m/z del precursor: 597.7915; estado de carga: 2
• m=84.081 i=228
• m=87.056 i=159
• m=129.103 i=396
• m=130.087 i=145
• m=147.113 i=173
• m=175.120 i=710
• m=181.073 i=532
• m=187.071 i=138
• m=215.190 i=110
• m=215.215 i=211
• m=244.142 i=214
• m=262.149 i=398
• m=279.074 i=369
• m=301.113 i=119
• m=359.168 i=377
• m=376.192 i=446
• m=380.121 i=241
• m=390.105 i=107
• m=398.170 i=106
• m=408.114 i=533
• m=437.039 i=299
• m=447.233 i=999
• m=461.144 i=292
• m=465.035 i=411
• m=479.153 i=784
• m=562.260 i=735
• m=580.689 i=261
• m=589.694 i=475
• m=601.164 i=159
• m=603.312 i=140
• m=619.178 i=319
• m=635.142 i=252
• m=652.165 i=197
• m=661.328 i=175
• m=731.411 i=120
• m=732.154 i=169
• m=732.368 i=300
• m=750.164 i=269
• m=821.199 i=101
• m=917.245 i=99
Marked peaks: y1 +K 147.113 | y5 603.312 | y6 +K 731.411 | b2 +AD 187.071 | b3 +N 301.113 | y1-H2O 129.103 | y1-NH3 130.087 | K-NH3 immonium 84.081 | N immonium 87.056
Top candidate: ADNYKNINDK
Match probability: 90%
Modified residues: none | Elemental formula: C50H79N15O19 | Calculated monoisotopic mass: 1193.5677 Da | Matched intensity: 13% | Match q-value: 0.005

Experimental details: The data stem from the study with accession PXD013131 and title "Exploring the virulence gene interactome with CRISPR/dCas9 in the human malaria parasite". The sample was sourced from Plasmodium falciparum 3D7. The sample: strain: 3D7. The proteins underwent trypsin digestion. Instrument = Q Exactive HF-X; fragmentation = HCD.